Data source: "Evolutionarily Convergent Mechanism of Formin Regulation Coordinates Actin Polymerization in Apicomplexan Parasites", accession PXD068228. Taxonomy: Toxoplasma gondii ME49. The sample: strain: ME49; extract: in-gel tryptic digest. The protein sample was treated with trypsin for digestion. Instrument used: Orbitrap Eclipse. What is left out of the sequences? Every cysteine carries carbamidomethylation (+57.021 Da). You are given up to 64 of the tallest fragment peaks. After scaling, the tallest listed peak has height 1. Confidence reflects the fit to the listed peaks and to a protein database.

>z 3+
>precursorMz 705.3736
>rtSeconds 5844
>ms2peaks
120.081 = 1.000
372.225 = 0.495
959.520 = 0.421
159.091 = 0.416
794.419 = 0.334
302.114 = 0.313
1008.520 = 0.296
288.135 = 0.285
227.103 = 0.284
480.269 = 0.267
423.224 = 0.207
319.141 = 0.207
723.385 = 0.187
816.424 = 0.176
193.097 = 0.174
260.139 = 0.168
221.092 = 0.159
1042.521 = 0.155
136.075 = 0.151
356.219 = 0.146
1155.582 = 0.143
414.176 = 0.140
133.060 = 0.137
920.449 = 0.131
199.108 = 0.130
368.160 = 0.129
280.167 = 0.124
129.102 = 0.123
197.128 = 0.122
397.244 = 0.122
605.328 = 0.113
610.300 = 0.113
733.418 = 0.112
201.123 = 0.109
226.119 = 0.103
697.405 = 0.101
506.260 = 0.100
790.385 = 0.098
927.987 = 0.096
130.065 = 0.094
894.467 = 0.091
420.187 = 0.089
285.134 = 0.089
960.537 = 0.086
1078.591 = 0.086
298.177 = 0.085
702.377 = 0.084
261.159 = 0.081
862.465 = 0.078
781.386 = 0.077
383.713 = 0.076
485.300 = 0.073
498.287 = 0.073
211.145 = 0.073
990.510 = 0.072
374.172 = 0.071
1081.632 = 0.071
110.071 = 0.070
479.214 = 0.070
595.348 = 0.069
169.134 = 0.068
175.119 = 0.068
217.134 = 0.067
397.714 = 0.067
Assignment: FHEPVLAVDFPETFLPQK (very strong)
Calculated mass: 2113.0884 Da; Intensity explained: 53%; Backbone bonds with an ion: 11 of 17; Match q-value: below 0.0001; Source protein: Transmembrane protein (TGME49_274100, S8F267); Residues: 244-261; Protein's organism: Toxoplasma gondii; Observed mass: 2113.099 Da
Assigned peaks: immonium H (110.071); immonium F (120.081); y(1)-H2O (129.102); internal PV-CO (169.134); internal PV (197.128); internal EP-CO (199.108); internal LP (211.145); internal PQ (226.119); internal EP (227.103); internal FL (261.159); b(2) (285.134); y(3) (372.225); internal FPE (374.172); b(7)++ (397.714); b(3) (414.176); y(7)-NH3++ (423.224); y(8)++ (480.269); y(4) (485.300); internal PVLAVD (595.348); b(5) (610.300); b(6) (723.385); y(6) (733.418); b(7) (794.419); y(7) (862.465); y(8) (959.520); b(9)-H2O (990.510); b(9) (1008.520); b(10) (1155.582)